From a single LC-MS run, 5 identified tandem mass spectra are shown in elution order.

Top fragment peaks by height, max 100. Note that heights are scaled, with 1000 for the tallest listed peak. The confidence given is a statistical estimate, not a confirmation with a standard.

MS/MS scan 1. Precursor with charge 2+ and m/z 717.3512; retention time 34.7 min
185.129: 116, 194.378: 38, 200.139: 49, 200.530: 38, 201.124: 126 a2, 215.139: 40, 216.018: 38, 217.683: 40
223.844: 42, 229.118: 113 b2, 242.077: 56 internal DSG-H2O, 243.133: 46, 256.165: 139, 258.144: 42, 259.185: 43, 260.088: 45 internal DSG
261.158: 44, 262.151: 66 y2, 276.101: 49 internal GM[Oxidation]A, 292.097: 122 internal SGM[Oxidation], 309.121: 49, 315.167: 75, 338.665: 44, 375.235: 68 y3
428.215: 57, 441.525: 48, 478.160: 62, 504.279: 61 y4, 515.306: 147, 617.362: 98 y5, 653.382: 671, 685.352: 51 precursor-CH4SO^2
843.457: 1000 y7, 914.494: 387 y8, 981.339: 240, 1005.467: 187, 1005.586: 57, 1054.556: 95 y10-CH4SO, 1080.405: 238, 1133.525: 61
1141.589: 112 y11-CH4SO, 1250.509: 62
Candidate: IDSGM[Oxidation]APEIEISR
P(correct): 99%

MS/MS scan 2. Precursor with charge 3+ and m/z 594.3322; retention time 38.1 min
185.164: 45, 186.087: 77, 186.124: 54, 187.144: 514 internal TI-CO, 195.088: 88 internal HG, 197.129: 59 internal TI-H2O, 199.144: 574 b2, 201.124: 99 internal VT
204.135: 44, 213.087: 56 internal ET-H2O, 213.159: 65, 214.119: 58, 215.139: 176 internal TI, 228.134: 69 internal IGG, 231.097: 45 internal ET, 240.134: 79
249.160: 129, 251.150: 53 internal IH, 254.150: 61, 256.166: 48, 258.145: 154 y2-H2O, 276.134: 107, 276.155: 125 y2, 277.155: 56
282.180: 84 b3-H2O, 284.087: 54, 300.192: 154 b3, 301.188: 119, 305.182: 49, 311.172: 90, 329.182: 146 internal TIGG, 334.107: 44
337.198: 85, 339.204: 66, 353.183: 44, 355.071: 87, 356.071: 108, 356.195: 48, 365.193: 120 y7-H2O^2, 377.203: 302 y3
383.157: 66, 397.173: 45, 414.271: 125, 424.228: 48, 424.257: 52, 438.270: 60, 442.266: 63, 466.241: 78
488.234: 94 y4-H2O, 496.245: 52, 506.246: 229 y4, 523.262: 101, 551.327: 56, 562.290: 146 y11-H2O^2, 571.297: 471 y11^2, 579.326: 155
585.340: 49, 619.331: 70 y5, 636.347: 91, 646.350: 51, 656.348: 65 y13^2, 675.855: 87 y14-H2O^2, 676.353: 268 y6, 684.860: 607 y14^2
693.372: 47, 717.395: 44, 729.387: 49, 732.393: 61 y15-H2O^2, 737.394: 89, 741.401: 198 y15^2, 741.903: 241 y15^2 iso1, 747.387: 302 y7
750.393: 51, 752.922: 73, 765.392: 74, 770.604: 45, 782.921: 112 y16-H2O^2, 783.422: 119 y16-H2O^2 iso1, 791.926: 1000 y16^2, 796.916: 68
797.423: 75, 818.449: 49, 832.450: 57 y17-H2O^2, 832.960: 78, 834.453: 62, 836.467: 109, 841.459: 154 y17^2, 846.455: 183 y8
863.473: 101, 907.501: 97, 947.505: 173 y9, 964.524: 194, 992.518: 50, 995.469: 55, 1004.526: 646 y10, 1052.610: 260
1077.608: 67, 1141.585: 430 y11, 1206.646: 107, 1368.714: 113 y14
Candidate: VVTIGGIHGTVAGIETEK
P(correct): 99%

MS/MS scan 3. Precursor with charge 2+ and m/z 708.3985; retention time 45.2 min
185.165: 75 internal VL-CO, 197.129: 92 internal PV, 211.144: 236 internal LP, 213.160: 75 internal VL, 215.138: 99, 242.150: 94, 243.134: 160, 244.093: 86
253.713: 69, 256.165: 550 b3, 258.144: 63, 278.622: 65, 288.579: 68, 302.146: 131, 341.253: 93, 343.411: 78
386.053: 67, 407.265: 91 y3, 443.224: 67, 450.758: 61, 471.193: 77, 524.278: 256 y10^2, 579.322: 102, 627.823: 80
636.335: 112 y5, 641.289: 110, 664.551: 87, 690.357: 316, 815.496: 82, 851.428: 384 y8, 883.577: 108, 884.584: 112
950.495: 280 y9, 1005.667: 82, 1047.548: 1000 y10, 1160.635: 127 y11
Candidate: VGVLPVGSANDFLK
P(correct): 90%

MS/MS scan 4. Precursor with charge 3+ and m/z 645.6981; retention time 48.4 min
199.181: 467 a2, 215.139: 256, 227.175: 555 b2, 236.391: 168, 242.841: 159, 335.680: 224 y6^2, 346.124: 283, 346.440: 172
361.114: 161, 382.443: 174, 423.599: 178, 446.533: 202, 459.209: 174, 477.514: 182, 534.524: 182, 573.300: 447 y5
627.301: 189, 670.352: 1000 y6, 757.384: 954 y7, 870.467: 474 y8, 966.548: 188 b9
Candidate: LLILDEPTAVLSPPETAR
P(correct): 90%

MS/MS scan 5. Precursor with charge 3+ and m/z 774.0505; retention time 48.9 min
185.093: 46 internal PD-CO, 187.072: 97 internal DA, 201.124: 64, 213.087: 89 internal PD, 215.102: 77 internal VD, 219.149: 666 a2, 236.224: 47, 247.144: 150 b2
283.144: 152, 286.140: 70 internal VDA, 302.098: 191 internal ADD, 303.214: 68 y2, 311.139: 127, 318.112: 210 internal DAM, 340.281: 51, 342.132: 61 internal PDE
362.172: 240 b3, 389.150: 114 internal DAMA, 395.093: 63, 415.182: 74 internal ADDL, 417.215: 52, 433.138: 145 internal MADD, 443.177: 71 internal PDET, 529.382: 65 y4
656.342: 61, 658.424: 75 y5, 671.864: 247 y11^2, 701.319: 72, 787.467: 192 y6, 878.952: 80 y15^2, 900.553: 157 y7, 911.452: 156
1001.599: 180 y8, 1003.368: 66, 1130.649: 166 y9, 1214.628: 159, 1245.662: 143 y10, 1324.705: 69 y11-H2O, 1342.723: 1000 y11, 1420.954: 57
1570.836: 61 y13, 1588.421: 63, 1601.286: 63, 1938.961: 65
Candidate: FVDAMADDLPDETIEEIIRK
P(correct): 99%

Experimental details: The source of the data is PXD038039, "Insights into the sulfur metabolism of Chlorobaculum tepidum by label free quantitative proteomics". Sample source (organism): Chlorobaculum tepidum TLS. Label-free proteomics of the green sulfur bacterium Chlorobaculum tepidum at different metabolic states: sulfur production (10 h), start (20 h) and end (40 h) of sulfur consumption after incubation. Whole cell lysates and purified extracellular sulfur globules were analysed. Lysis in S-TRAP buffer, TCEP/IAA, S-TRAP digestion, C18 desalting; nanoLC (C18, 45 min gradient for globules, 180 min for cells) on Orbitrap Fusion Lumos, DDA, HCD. Recorded for this sample: material: extracellular sulfur globules; time: 40 hours post incubation. Digestion of the proteins employed trypsin. Acquired with HCD fragmentation.